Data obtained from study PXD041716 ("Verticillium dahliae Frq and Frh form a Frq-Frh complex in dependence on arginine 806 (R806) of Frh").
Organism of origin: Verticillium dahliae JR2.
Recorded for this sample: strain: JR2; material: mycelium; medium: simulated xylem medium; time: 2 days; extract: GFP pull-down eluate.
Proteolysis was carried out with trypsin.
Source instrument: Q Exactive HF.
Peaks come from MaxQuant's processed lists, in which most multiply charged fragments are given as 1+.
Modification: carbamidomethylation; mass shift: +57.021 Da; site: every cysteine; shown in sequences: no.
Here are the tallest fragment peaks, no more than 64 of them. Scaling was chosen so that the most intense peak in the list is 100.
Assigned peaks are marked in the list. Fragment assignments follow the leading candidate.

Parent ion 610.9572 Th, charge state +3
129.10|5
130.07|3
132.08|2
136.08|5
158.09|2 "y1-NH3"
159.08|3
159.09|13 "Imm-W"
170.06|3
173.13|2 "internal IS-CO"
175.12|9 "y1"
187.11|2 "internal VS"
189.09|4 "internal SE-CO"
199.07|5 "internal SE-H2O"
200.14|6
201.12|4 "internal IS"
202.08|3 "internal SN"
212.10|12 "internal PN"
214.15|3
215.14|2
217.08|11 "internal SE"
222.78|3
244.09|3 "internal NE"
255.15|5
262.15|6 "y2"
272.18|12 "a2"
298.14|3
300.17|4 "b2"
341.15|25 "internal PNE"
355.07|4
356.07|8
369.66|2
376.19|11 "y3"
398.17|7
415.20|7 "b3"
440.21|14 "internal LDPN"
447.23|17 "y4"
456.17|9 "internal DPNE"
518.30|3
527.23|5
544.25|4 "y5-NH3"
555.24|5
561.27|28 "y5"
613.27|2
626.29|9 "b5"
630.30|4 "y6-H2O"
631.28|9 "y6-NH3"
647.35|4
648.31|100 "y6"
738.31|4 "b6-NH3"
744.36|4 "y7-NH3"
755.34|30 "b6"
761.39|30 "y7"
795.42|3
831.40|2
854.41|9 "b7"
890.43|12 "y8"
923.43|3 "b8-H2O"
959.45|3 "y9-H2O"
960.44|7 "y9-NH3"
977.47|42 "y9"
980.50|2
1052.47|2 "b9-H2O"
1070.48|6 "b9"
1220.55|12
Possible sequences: {"WLDPNEVSEISNANSR": "99%"}
PTMs: none
Molecular formula: C77H119N23O29
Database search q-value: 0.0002
Protein's organism: Verticillium dahliae
Specificity: one end was not made by the enzyme
Order not fixed by the main ion series: W1-L2, P4-N5